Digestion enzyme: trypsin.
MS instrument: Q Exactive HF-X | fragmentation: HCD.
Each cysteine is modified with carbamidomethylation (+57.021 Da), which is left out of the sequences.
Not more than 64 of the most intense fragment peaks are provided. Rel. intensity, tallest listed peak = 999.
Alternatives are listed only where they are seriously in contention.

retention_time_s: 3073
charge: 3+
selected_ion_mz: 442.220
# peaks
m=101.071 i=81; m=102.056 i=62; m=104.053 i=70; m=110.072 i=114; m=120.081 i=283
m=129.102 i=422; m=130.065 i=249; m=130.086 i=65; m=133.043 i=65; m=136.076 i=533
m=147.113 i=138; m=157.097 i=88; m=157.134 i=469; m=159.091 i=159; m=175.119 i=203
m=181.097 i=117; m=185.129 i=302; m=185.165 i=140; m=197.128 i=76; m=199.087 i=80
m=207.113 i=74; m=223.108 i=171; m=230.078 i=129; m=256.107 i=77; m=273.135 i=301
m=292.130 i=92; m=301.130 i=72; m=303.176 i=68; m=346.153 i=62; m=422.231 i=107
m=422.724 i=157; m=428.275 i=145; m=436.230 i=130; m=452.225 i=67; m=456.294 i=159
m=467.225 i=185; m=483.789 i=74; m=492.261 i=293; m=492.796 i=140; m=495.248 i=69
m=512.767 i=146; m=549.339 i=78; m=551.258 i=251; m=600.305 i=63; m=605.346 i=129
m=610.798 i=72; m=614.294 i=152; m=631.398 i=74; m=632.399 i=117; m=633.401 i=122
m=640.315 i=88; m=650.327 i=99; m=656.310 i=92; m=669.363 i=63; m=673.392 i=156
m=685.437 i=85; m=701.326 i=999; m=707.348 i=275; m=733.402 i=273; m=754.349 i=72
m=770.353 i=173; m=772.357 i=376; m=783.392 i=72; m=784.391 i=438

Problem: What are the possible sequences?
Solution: {"NWYQGAICGKK": 0.99}

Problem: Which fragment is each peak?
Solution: 101.071 [Q immonium], 129.102 [y1-H2O], 130.086 [y1-NH3], 133.043 [C(cam) immonium], 136.076 [Y immonium], 147.113 [y1], 159.091 [W immonium], 273.135 [a2], 301.130 [b2], 303.176 [y5++], 346.153 [int(CGK)], 422.724 [y8-NH3++], 492.261 [y4], 512.767 [y9++], 605.346 [y5], 733.402 [y7]